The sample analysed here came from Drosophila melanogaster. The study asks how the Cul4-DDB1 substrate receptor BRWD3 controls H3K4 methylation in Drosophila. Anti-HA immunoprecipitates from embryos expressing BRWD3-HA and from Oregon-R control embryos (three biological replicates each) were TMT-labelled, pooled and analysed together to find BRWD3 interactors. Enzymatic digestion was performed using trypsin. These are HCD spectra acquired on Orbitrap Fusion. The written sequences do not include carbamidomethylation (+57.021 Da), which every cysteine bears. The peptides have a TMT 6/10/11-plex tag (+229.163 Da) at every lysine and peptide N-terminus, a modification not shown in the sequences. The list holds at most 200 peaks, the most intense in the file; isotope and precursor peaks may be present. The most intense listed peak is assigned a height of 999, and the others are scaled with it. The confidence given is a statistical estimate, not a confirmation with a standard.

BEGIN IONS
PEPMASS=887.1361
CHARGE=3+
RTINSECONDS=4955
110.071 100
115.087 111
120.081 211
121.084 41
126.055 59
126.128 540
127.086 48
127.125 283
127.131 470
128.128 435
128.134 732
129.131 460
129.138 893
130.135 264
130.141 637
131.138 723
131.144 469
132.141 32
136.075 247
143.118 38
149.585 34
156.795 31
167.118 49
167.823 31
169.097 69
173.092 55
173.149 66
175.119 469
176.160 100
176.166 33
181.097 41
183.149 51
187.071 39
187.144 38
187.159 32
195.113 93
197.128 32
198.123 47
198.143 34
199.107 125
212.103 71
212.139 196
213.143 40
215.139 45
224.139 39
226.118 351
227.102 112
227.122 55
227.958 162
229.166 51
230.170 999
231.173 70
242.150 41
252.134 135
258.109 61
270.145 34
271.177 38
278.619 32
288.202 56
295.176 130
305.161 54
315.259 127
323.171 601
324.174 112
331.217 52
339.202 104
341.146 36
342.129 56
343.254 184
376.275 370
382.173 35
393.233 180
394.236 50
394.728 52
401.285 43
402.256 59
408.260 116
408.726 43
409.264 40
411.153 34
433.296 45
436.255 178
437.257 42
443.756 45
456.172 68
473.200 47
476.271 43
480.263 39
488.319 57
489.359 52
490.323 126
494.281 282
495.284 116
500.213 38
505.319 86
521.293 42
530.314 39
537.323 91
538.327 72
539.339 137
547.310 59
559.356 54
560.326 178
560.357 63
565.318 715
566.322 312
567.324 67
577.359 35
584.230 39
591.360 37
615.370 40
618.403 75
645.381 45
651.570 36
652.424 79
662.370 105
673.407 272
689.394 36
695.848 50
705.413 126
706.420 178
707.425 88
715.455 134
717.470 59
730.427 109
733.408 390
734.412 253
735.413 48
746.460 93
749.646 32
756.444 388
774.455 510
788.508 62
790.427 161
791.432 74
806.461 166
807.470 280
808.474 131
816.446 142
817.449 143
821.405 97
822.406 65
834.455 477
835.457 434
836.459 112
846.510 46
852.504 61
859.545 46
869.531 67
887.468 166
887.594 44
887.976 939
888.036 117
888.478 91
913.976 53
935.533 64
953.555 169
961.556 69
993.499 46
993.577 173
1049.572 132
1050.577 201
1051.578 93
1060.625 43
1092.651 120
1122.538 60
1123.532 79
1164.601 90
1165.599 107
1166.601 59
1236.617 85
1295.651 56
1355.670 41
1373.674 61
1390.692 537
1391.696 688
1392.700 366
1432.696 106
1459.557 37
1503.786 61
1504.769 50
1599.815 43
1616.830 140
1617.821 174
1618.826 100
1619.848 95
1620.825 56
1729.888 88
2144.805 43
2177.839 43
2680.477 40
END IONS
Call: YTAPATPPQLPEDNQTFASLLR
Confidence: high
PTMs: only the fixed ones
Chemical formula: C117[13C]4H188N29[15N]O37
Mass error: +0.3 ppm
Matched intensity: 60%
Backbone bonds with an ion: 18 of 21
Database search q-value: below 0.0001
Order not fixed by the main ion series: P7-Q9, P11-E12
Identified fragments: 175.119 (y1+ +R); 288.202 (y2+ +L); 401.285 (y3+ +L); 488.319 (y4+ +S); 559.356 (y5+ +A); 706.420 (y6+ +F); 807.470 (y7+ +T); 935.533 (y8+ +Q); 1049.572 (y9+ +N); 1164.601 (y10+ +D); 1390.692 (y12+ +PE); 695.848 (y12++); 1503.786 (y13+ +L); 393.233 (b1+ +Y); 494.281 (b2+ +T); 565.318 (b3+ +A); 662.370 (b4+ +P); 733.408 (b5+ +A); 834.455 (b6+ +T); 271.177 (y2-NH3+); 689.394 (y6-NH3+); 1373.674 (y12-NH3+); 476.271 (b2-H2O+); 547.310 (b3-H2O+); 816.446 (b6-H2O+); 537.323 (a3+); 705.413 (a5+); 806.461 (a6+); 252.134 (internal TAP-H2O); 270.145 (internal TAP); 323.171 (internal PPQ); 339.202 (internal PQL); 342.129 (internal PED); 436.255 (internal PPQL); 456.172 (internal PEDN); 584.230 (internal PEDNQ); 120.081 (immonium F); 136.075 (immonium Y); 230.170 (whole tag); 126.128 (reporter ion); 127.125 (reporter ion); 127.131 (reporter ion); 128.128 (reporter ion); 128.134 (reporter ion); 129.131 (reporter ion); 129.138 (reporter ion); 130.135 (reporter ion); 130.141 (reporter ion); 131.138 (reporter ion); 131.144 (reporter ion); 121.084 (immonium F isotope); 132.141 (reporter ion isotope); 231.173 (whole tag isotope); 324.174 (internal PPQ isotope); 394.236 (b1+ isotope); 437.257 (internal PPQL isotope); 495.284 (b2+ isotope); 566.322 (b3+ isotope); 567.324 (b3+ 2nd isotope); 707.425 (y6+ isotope); 734.412 (b5+ isotope); 735.413 (b5+ 2nd isotope); 808.474 (y7+ isotope); 817.449 (b6-H2O+ isotope); 835.457 (b6+ isotope); 836.459 (b6+ 2nd isotope); 1165.599 (y10+ isotope); 1166.601 (y10+ 2nd isotope); 1391.696 (y12+ isotope); 1392.700 (y12+ 2nd isotope)